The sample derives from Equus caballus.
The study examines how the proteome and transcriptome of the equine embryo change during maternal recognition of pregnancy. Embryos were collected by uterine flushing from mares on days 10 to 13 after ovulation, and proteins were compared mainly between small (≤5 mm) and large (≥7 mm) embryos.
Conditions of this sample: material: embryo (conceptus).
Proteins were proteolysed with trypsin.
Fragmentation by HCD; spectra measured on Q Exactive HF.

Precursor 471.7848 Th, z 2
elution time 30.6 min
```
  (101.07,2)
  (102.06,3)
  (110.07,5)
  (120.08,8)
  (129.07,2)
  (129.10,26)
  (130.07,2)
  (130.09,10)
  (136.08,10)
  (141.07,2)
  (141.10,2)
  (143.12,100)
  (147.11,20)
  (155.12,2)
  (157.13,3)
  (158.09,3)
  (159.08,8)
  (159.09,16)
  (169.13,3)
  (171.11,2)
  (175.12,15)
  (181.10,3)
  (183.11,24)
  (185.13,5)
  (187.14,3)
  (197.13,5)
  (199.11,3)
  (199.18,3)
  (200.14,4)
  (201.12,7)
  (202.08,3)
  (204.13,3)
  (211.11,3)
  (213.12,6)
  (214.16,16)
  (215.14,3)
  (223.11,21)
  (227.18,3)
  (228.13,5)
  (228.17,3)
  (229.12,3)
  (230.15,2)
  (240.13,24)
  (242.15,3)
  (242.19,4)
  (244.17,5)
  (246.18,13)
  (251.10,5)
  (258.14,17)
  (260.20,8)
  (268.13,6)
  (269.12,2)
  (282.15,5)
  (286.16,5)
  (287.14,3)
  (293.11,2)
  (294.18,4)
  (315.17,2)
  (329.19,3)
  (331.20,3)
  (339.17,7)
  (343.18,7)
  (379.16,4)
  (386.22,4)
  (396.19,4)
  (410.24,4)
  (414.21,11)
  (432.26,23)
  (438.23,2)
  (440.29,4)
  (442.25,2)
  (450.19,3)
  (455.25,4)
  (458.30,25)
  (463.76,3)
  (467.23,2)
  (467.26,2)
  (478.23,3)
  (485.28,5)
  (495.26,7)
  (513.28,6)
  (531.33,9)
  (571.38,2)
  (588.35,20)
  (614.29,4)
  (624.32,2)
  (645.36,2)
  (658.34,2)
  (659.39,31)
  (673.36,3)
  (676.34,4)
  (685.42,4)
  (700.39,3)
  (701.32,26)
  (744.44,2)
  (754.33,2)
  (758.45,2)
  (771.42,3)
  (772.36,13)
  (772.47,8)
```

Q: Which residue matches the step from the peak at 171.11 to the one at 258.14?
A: The difference is 87.03, which corresponds to serine (S), residue mass 87.03.

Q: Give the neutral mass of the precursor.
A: Subtract 1.00728 from the m/z and multiply the result by 2: 941.555 Da.

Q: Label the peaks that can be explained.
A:
147.11: y1 +K
260.20: y2 +I
458.30: y4 +PT
571.38: y5 +I
685.42: y6 +N
171.11: b1 +(+57.02)-I
258.14: b2 +S
129.10: y1-H2O
130.09: y1-NH3
242.19: y2-H2O
440.29: y4-H2O
240.13: b2-H2O
143.12: a1
230.15: a2
315.17: internal SNI

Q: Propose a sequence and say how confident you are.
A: (+57.02)-ISNIPTIK - 90%